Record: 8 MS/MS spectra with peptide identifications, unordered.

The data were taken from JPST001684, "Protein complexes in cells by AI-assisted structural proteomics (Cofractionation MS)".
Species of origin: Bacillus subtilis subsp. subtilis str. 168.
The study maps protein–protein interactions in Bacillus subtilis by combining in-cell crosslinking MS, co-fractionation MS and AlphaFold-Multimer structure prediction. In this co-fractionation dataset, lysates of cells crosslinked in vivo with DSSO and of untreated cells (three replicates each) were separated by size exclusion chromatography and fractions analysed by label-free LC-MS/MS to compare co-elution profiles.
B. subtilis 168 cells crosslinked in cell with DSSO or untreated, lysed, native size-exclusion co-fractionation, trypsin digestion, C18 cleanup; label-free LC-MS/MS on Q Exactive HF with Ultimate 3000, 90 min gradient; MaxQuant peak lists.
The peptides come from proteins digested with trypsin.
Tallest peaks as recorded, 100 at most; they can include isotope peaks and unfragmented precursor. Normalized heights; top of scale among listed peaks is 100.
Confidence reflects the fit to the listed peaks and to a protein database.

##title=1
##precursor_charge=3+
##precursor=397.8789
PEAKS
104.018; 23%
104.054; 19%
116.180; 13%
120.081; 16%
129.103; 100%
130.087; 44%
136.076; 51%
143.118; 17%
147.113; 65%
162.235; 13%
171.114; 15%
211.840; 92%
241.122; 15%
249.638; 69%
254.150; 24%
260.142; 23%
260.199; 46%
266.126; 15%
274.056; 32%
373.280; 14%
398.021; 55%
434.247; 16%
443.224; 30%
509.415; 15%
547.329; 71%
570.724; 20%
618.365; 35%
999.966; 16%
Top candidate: AKQDMAC[+71.0371]LLK - highly likely
What each peak is: [(104.054, "imm M"), (129.103, "y1-H2O"), (130.087, "y1-NH3"), (147.113, "y1"), (260.199, "y2"), (373.280, "y3"), (443.224, "b4"), (547.329, "y4"), (618.365, "y5")]

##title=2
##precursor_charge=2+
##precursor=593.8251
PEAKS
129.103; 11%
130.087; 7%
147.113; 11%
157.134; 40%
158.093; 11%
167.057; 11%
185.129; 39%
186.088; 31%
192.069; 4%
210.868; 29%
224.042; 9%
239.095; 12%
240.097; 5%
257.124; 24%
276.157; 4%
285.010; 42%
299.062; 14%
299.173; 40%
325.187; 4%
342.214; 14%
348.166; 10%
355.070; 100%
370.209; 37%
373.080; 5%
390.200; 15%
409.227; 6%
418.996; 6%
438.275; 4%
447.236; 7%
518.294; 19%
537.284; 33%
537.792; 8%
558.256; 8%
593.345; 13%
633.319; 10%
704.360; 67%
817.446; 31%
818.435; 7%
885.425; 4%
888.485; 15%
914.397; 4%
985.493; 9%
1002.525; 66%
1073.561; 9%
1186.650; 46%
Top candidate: IANAIADKNEK - almost certain
Mass error: +0.2 ppm; Taxon: Bacillus subtilis; Order not fixed by the main ion series: none
What each peak is: [(129.103, "y1-H2O"), (130.087, "y1-NH3"), (147.113, "y1"), (157.134, "a2"), (158.093, "AN-CO internal"), (185.129, "b2"), (186.088, "AN internal"), (257.124, "ANA internal"), (276.157, "y2"), (299.173, "b3"), (342.214, "a4"), (370.209, "b4"), (390.200, "y3"), (409.227, "y7++"), (518.294, "y4"), (537.284, "y10++"), (633.319, "y5"), (704.360, "y6"), (817.446, "y7"), (888.485, "y8"), (985.493, "y9-NH3"), (1002.525, "y9"), (1073.561, "y10"), (1186.650, "precursor")]

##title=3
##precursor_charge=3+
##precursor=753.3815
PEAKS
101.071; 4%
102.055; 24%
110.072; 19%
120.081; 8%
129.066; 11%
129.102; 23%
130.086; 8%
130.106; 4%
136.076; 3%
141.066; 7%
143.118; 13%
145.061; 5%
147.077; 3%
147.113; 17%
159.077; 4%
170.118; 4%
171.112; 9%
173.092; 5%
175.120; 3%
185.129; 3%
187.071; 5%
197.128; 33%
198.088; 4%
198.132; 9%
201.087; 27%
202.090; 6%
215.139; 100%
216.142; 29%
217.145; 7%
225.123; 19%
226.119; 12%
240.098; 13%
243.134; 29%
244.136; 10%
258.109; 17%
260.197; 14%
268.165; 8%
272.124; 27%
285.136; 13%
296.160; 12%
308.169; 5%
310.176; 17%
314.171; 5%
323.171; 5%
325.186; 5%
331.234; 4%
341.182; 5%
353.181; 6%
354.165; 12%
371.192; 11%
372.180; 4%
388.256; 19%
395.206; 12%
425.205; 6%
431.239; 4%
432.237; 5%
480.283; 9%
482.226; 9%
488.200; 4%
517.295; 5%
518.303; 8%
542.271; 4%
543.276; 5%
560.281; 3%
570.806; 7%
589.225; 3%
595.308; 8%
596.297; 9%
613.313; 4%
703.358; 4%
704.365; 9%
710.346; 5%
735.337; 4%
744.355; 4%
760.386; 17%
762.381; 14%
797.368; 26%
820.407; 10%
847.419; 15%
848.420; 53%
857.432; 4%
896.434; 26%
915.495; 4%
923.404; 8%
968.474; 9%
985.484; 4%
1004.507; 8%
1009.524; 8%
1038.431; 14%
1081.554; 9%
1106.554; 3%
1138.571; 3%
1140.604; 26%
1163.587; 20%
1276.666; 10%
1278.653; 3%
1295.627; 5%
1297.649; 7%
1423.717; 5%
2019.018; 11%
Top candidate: ELAESGIHFIGTGVSGGEEGALK - highly likely
Mass error: +0.0 ppm; Taxon: Bacillus subtilis; Order not fixed by the main ion series: E1-L2, E4-V14, G17-E18
What each peak is: [(102.055, "a1"), (110.072, "imm H"), (120.081, "imm F"), (129.102, "y1-H2O"), (130.086, "y1-NH3"), (130.106, "y1-H2O isotope"), (147.113, "y1"), (215.139, "a2"), (216.142, "a2 isotope"), (217.145, "a2 2nd isotope"), (225.123, "b2-H2O"), (240.098, "EGA-H2O internal"), (243.134, "b2"), (244.136, "b2 isotope"), (258.109, "EGA internal"), (260.197, "y2"), (296.160, "b3-H2O"), (308.169, "GIH internal"), (314.171, "b3"), (331.234, "y3"), (371.192, "EGAL internal"), (372.180, "y8-NH3++"), (388.256, "y4"), (395.206, "SGIH internal"), (425.205, "b4-H2O"), (517.295, "y5"), (703.358, "y7"), (760.386, "y8"), (847.419, "y9")]

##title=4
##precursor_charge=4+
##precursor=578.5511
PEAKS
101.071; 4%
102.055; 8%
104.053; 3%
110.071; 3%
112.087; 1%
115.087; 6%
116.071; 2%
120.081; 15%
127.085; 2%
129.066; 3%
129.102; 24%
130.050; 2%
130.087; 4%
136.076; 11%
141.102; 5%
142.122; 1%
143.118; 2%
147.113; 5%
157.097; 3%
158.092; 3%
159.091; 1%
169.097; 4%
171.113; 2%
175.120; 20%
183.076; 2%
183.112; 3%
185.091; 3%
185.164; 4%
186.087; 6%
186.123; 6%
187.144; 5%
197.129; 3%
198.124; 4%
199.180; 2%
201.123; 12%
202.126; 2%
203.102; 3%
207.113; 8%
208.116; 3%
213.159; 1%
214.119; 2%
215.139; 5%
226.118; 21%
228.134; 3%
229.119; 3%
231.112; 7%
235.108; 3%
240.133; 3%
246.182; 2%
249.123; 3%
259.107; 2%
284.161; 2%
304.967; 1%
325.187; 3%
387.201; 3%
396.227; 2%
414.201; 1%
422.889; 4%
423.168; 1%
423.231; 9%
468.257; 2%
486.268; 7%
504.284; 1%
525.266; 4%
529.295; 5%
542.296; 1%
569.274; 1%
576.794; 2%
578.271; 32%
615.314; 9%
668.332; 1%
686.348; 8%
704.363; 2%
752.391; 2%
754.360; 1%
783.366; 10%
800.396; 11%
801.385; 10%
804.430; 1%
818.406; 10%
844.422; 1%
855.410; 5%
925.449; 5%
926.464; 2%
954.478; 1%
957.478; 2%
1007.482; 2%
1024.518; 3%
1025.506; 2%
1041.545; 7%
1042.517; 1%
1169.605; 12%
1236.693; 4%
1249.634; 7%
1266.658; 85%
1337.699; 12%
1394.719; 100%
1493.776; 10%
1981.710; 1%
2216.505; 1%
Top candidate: EFKVEANVGAPQVAYRETFR - almost certain
Mass error: -0.2 ppm; Taxon: Bacillus subtilis; Order not fixed by the main ion series: E1-V4, E5-A6, V13-E17, T18-F19
What each peak is: [(101.071, "imm Q"), (102.055, "a1"), (112.087, "imm R-NH3"), (120.081, "imm F"), (129.066, "GA internal"), (129.102, "VG-CO internal"), (136.076, "imm Y"), (141.102, "AP-CO internal"), (143.118, "VA-CO internal"), (157.097, "VG internal"), (158.092, "y1-NH3"), (169.097, "AP internal"), (171.113, "VA internal"), (175.120, "y1"), (186.087, "AN internal"), (186.123, "NV-CO internal"), (198.124, "PQ-CO internal"), (201.123, "VE-CO internal"), (202.126, "VE-CO internal isotope"), (207.113, "AY-CO internal"), (214.119, "NV internal"), (226.118, "PQ internal"), (228.134, "QV internal"), (229.119, "VE internal"), (235.108, "AY internal"), (249.123, "a2"), (259.107, "b2-H2O"), (325.187, "PQV internal"), (387.201, "b3-H2O"), (396.227, "APQV internal"), (414.201, "VEAN internal"), (422.889, "y10+++"), (423.231, "y3"), (486.268, "b4-H2O"), (504.284, "b4"), (576.794, "y9-NH3++"), (615.314, "b5-H2O"), (686.348, "b6-H2O"), (704.363, "b6"), (800.396, "b7-H2O"), (801.385, "b7-NH3"), (804.430, "y14++"), (818.406, "b7"), (925.449, "y7-NH3"), (957.478, "b9-NH3"), (1024.518, "y8-NH3"), (1041.545, "y8"), (1169.605, "y9"), (1249.634, "y10-NH3"), (1266.658, "y10"), (1337.699, "y11"), (1394.719, "y12"), (1493.776, "y13")]

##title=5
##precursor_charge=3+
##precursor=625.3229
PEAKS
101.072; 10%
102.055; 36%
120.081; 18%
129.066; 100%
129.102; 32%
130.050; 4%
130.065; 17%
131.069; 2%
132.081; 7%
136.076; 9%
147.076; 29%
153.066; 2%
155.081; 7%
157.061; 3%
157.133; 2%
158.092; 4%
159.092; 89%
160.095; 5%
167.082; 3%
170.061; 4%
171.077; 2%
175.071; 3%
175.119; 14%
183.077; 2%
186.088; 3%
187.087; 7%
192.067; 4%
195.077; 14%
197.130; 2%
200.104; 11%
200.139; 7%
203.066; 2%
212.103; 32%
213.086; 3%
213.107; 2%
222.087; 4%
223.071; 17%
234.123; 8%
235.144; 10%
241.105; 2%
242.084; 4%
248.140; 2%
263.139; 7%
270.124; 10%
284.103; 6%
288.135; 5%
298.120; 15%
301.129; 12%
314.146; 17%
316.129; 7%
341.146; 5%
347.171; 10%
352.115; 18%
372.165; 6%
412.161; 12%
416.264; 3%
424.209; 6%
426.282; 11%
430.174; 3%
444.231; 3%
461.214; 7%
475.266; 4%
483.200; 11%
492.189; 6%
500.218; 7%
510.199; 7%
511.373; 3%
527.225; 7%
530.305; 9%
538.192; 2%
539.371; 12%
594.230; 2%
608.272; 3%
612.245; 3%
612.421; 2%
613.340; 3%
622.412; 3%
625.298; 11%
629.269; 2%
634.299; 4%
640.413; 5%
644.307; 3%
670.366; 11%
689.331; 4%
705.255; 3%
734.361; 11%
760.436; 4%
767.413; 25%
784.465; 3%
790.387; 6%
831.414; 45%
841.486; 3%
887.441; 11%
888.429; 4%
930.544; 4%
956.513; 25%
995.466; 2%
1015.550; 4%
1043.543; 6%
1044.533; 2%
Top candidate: RIGVLTSGGDSPGM(+15.99)NAAVR - almost certain
Mass error: -0.4 ppm; Taxon: Bacillus subtilis; Order not fixed by the main ion series: R1-V4, S7-G8, G13-M14, A16-V18
What each peak is: [(158.092, "y1-NH3"), (175.119, "y1"), (416.264, "y4"), (426.282, "b4"), (511.373, "a5"), (530.305, "y5"), (539.371, "b5"), (612.421, "a6"), (613.340, "y6-CH4SO"), (622.412, "b6-H2O"), (640.413, "b6"), (670.366, "y7-CH4SO"), (734.361, "y7"), (767.413, "y8-CH4SO"), (784.465, "b8"), (831.414, "y8"), (841.486, "b9"), (956.513, "b10"), (1015.550, "a11"), (1043.543, "b11")]

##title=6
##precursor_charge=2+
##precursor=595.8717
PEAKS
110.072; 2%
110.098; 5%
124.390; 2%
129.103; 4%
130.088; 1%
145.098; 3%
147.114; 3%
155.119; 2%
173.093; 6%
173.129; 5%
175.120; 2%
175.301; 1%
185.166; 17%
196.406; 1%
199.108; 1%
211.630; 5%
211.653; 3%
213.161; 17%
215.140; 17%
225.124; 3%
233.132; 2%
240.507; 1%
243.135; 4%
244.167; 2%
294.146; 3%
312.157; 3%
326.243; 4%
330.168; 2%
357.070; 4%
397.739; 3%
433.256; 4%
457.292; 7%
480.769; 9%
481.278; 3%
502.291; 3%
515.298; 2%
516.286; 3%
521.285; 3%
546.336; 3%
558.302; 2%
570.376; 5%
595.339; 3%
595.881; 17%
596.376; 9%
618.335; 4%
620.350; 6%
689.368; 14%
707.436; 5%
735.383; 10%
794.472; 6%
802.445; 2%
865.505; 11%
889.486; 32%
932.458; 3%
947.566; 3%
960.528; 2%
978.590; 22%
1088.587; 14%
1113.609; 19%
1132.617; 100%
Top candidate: VLLASHLGRPK - almost certain
Mass error: -0.6 ppm; Taxon: Bacillus subtilis; Order not fixed by the main ion series: G8-R9
What each peak is: [(110.072, "imm H"), (129.103, "y1-H2O"), (130.088, "y1-NH3"), (147.114, "y1"), (185.166, "a2"), (213.161, "b2"), (244.167, "y2"), (326.243, "b3"), (397.739, "y7++"), (433.256, "y8++"), (457.292, "y4"), (546.336, "y10++"), (570.376, "y5"), (707.436, "y6"), (794.472, "y7"), (865.505, "y8"), (978.590, "y9")]

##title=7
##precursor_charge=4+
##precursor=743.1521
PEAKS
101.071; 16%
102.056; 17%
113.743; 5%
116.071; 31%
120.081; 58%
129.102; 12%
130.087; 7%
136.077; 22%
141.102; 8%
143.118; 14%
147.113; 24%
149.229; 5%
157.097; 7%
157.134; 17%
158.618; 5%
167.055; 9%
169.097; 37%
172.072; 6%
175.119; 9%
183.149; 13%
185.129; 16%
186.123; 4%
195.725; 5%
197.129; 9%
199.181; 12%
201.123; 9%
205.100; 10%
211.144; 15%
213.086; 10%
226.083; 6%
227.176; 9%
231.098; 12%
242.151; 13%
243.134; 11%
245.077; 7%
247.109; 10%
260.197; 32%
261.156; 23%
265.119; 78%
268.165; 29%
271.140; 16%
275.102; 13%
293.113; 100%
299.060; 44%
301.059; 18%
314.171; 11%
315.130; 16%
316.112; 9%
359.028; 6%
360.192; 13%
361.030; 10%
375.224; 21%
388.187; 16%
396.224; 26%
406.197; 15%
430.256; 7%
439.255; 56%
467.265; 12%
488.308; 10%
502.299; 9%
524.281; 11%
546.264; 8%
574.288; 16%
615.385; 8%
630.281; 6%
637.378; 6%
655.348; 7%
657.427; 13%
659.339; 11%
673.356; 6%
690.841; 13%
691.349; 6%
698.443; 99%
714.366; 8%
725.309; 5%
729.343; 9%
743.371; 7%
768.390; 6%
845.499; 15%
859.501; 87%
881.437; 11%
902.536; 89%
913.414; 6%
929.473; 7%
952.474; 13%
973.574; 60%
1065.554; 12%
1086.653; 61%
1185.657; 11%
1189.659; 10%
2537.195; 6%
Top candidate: EYIPAVQAGLEEALENGVLAGFPLIDIK - almost certain
Mass error: -0.2 ppm; Taxon: Bacillus subtilis; Order not fixed by the main ion series: E1-Y2, P4-A5, Q7-G9, L10-V18, G21-F22, P23-L24
What each peak is: [(101.071, "imm Q"), (102.056, "a1"), (120.081, "imm F"), (129.102, "y1-H2O"), (130.087, "y1-NH3"), (136.077, "imm Y"), (141.102, "PA-CO internal"), (147.113, "y1"), (157.097, "GV internal"), (157.134, "AL-CO internal"), (169.097, "PA internal"), (172.072, "NG internal"), (183.149, "IP-CO internal"), (185.129, "AL internal"), (199.181, "LI-CO internal"), (211.144, "IP internal"), (227.176, "LI internal"), (242.151, "AGL internal"), (243.134, "LE internal"), (260.197, "y2"), (265.119, "a2"), (268.165, "PAV internal"), (271.140, "NGV internal"), (275.102, "b2-H2O"), (293.113, "b2"), (314.171, "EAL internal"), (375.224, "y3"), (388.187, "b3-H2O"), (396.224, "PAVQ internal"), (406.197, "b3"), (439.255, "PLID internal"), (488.308, "y4"), (524.281, "PAVQAG internal"), (574.288, "b5"), (655.348, "b6-H2O"), (673.356, "b6"), (698.443, "y6"), (902.536, "y8"), (929.473, "b9"), (973.574, "y9"), (1086.653, "y10"), (1189.659, "y23-H2O++")]

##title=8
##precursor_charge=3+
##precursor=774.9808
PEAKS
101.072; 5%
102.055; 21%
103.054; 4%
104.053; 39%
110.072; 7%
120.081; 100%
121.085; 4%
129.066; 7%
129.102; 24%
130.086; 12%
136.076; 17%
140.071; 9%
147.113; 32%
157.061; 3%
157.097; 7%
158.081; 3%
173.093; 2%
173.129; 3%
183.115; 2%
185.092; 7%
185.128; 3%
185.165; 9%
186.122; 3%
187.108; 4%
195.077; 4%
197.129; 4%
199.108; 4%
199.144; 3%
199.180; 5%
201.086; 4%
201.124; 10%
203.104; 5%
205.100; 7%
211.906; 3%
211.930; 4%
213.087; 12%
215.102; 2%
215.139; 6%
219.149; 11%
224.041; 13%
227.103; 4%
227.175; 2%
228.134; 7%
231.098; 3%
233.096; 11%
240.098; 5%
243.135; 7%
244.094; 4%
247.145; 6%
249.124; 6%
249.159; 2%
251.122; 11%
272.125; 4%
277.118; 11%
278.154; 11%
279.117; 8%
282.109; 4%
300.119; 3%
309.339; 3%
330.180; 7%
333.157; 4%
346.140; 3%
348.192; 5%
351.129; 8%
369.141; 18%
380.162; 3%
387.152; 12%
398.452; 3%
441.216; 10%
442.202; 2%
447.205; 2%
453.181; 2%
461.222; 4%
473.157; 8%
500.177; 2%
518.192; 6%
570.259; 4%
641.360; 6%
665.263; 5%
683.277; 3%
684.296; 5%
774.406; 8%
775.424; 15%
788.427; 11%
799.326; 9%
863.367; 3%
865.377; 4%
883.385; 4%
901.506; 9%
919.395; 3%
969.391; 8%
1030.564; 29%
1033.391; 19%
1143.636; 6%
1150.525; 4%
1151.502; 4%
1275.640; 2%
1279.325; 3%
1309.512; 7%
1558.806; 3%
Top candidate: ETSSMFVTMFESM(+15.99)DNEYMK - almost certain
Mass error: +0.2 ppm; Taxon: Bacillus subtilis; Order not fixed by the main ion series: E1-T2, S3-F6, V7-T8, F10-E11, S12-M13
What each peak is: [(102.055, "a1"), (104.053, "imm M"), (120.081, "imm F"), (121.085, "imm F isotope"), (129.102, "y1-H2O"), (130.086, "y1-NH3"), (136.076, "imm Y"), (147.113, "y1"), (173.129, "VT-CO internal"), (201.124, "VT internal"), (203.104, "a2"), (205.100, "TM-CO internal"), (213.087, "b2-H2O"), (219.149, "FV-CO internal"), (231.098, "b2"), (233.096, "TM internal"), (244.094, "NE internal"), (247.145, "FV internal"), (251.122, "MF-CO internal"), (277.118, "y4-NH3++"), (278.154, "y2"), (279.117, "MF internal"), (300.119, "b3-H2O"), (330.180, "FVT-H2O internal"), (348.192, "FVT internal"), (380.162, "TMF internal"), (387.152, "b4-H2O"), (441.216, "y3"), (453.181, "SSMF internal"), (518.192, "b5-H2O"), (570.259, "y4"), (665.263, "b6-H2O"), (683.277, "b6"), (684.296, "y5"), (799.326, "y6"), (865.377, "b8-H2O"), (883.385, "b8"), (969.391, "y8-CH4SO"), (1033.391, "y8"), (1309.512, "y10")]